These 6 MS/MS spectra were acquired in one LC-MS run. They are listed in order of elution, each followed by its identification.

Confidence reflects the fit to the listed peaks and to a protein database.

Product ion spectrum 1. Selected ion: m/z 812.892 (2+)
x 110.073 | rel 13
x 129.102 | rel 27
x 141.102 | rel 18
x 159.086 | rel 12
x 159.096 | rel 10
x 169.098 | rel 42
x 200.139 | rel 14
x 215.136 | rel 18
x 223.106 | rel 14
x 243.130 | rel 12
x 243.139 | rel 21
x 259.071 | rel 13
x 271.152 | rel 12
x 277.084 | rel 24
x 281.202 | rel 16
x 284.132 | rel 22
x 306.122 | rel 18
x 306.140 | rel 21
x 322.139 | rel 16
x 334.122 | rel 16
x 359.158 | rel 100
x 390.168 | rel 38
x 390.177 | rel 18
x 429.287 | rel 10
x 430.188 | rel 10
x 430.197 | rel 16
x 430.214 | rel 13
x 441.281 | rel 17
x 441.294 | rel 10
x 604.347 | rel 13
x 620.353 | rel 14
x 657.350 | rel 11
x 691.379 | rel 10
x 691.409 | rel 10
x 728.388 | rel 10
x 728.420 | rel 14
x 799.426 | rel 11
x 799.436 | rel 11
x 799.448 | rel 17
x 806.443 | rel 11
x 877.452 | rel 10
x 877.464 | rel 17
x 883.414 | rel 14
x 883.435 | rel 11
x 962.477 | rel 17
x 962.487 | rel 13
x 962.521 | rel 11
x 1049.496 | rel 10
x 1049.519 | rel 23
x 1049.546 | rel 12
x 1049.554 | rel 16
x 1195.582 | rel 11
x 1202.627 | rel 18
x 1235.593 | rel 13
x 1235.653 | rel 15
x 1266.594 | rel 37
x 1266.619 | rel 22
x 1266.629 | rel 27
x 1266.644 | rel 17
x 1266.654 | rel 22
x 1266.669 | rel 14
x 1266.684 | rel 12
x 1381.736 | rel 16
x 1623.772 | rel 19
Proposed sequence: IEM[Oxidation]WSYAAKVAPADG (99%)
Modified residues: oxidation on M3
Peak annotations: 359.16 (y4), 430.20 (y5), 657.35 (y7), 728.39 (y8), 799.43 (y9), 962.49 (y10), 1049.52 (y11), 1235.59 (y12), 243.13 (b2), 390.17 (b3), 1195.58 (b10), 1266.62 (b11), 215.14 (a2), 322.14 (int(SYA))

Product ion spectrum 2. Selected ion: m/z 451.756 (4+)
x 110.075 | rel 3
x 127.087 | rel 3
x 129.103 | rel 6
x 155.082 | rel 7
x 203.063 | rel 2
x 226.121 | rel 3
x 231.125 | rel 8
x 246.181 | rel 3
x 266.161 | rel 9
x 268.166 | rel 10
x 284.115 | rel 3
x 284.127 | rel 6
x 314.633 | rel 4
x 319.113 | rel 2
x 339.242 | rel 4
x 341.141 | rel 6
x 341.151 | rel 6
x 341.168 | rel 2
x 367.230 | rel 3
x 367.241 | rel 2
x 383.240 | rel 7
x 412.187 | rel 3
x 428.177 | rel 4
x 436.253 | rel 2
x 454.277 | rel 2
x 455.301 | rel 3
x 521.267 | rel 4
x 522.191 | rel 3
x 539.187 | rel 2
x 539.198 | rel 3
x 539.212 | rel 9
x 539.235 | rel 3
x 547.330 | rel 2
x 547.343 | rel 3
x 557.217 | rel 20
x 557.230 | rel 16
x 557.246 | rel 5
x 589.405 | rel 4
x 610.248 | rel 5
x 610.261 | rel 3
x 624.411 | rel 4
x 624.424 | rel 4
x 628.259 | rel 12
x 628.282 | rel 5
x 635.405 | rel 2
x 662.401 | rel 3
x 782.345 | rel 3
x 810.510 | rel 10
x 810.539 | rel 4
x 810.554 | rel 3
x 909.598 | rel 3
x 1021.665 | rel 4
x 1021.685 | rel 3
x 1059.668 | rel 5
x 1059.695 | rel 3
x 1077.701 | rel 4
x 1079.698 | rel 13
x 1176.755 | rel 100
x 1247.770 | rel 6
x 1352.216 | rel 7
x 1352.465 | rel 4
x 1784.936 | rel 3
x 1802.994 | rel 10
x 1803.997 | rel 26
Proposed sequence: GPADSEAPGLVSVIKHKV (99%)
Modified residues: none
Peak annotations: 246.18 (y2), 383.24 (y3), 624.42 (y5), 810.51 (y7), 909.60 (y8), 455.30 (y8 2+), 1079.70 (y10), 1176.76 (y11), 1247.77 (y12), 155.08 (b2), 226.12 (b3), 341.14 (b4), 428.18 (b5), 557.22 (b6), 628.26 (b7), 782.35 (b9), 539.21 (b6-H2O), 610.25 (b7-H2O), 127.09 (a2), 1804.00 (precursor), 266.16 (int(KH)), 268.17 (int(PGL)), 284.13 (int(PAD))

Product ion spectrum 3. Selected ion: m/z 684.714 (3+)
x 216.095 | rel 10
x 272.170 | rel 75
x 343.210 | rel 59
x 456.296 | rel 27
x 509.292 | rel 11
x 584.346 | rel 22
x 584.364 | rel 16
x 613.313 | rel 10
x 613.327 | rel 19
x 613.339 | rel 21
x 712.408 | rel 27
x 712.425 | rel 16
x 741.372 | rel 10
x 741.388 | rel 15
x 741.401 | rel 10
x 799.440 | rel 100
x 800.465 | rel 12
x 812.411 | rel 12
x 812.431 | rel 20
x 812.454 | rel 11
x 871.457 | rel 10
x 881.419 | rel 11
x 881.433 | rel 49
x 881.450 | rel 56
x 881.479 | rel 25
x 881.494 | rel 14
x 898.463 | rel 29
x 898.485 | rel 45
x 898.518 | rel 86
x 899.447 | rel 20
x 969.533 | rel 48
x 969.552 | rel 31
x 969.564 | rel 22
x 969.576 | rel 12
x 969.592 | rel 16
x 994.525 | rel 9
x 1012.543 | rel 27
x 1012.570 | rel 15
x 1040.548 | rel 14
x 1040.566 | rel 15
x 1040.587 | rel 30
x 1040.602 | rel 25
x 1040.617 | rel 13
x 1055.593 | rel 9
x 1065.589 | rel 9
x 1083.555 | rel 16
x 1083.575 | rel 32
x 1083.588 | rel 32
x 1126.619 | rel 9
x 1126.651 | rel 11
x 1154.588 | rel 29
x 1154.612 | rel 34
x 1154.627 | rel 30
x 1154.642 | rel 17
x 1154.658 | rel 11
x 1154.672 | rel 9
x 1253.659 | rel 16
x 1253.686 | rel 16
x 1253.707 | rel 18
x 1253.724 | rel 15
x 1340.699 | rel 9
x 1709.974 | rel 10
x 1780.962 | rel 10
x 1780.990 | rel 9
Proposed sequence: LRDLDQASLAAVSQQLAPR (99%)
Modified residues: none
Peak annotations: 272.17 (y2), 343.21 (y3), 456.30 (y4), 584.35 (y5), 712.41 (y6), 799.44 (y7), 898.52 (y8), 969.55 (y9), 1040.59 (y10), 613.33 (b5), 741.39 (b6), 812.43 (b7), 899.45 (b8), 1012.54 (b9), 1083.58 (b10), 1154.61 (b11), 1253.69 (b12), 1340.70 (b13), 1780.96 (b17), 881.48 (y8-NH3), 881.45 (b8-H2O), 994.53 (b9-H2O), 1065.59 (b10-H2O), 871.46 (a8), 1126.62 (a11)

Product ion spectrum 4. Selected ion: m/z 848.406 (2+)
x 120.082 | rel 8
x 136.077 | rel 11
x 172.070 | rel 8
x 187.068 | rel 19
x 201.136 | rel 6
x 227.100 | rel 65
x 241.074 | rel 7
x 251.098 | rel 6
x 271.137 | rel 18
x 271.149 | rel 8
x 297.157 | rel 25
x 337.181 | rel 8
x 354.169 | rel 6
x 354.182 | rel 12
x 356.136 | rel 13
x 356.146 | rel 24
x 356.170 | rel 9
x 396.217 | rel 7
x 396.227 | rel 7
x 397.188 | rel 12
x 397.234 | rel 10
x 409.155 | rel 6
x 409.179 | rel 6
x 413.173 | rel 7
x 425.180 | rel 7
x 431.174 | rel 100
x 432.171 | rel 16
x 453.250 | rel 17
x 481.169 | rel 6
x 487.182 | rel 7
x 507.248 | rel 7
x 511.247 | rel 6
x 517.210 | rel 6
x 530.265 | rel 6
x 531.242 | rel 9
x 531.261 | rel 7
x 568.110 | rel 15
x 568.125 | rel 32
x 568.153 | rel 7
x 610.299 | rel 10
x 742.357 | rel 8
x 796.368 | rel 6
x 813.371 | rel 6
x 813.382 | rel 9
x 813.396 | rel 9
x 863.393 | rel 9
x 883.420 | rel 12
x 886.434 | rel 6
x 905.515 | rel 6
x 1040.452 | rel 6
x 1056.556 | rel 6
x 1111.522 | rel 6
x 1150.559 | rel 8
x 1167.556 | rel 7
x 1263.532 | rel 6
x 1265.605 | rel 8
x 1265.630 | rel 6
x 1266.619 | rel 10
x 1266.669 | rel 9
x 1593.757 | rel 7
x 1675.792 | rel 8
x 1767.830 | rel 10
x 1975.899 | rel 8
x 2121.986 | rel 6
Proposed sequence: NGVVDAWAGPAQVPEEG (90%)
Modified residues: none
Peak annotations: 431.17 (y4), 883.42 (y9), 172.07 (b2), 271.14 (b3), 742.36 (b7), 813.38 (b8), 1265.63 (b13), 187.07 (y2-H2O), 413.17 (y4-H2O), 796.37 (b8-NH3)

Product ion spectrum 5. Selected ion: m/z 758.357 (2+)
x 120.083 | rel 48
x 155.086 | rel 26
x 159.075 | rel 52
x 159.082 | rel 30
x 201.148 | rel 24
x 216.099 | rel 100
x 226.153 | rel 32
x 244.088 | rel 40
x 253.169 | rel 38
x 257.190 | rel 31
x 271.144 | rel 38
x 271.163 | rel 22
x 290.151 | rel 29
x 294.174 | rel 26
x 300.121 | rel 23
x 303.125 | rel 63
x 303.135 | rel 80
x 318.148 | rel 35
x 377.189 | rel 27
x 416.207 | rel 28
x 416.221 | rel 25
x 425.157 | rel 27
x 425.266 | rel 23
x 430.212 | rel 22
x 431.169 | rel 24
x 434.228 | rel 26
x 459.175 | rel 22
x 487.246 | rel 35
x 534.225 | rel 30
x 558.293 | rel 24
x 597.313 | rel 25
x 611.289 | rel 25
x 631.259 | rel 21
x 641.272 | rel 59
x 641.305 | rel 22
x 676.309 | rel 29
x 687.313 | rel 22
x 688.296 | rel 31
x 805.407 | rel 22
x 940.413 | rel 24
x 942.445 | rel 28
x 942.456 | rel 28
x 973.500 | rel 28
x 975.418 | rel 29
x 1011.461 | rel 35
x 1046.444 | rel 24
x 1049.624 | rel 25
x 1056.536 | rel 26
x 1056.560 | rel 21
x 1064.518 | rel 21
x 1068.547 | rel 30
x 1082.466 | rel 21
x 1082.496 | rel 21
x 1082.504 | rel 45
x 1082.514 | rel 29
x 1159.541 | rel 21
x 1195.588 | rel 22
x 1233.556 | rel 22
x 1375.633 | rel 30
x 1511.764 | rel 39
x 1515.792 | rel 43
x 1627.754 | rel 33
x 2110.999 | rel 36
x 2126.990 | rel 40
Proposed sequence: GPYSETASFAALSGGT (90%)
Modified residues: none
Peak annotations: 434.23 (y5), 318.15 (b3), 534.23 (b5), 940.41 (b9), 1082.50 (b11), 216.10 (y3-H2O), 303.14 (y4-H2O), 416.22 (y5-H2O), 558.29 (y7-H2O), 688.30 (b7-H2O), 290.15 (a3), 120.08 (imm F)

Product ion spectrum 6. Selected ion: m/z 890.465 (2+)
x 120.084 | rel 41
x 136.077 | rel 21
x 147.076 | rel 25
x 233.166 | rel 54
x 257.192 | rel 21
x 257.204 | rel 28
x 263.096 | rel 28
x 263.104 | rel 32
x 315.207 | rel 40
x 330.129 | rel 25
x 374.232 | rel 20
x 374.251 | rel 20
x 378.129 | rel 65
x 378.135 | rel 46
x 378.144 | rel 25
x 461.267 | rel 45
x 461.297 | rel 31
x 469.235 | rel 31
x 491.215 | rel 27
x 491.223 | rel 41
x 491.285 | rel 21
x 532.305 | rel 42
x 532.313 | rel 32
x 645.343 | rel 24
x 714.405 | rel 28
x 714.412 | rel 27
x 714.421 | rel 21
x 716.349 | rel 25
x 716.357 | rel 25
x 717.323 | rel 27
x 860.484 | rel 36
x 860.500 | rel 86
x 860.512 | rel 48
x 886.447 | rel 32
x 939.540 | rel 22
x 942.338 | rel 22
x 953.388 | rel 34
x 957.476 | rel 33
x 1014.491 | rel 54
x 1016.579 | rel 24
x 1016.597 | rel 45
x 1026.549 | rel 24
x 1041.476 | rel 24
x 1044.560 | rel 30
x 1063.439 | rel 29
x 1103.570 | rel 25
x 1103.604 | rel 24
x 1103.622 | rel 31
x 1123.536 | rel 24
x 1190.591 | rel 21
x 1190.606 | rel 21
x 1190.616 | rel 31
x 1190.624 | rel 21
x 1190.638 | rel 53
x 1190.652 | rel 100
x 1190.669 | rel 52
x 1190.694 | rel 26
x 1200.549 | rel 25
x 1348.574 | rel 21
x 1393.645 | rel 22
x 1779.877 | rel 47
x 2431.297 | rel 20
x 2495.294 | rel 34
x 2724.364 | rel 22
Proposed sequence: IFDDVSSGVSQLASKVQ (99%)
Modified residues: none
Peak annotations: 147.08 (y1), 461.27 (y4), 532.31 (y5), 860.48 (y8), 1016.58 (y10), 1103.60 (y11), 1190.64 (y12), 491.22 (b4), 233.17 (a2)

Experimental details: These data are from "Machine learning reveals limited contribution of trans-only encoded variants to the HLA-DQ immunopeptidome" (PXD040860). The sample material stems from Homo sapiens. Sample conditions: run type: fraction series; strain: IHW09090; material: HLA-homozygous B lymphoblastoid cells; medium: RPMI with 15% fetal bovine serum and sodium pyruvate; extract: HLA-DQ-bound peptides (SPVL3 antibody affinity eluate); fraction: RP-HPLC fraction 22. Peptides analyzed as is, no protease digest. Mass spectrometer: TripleTOF 5600.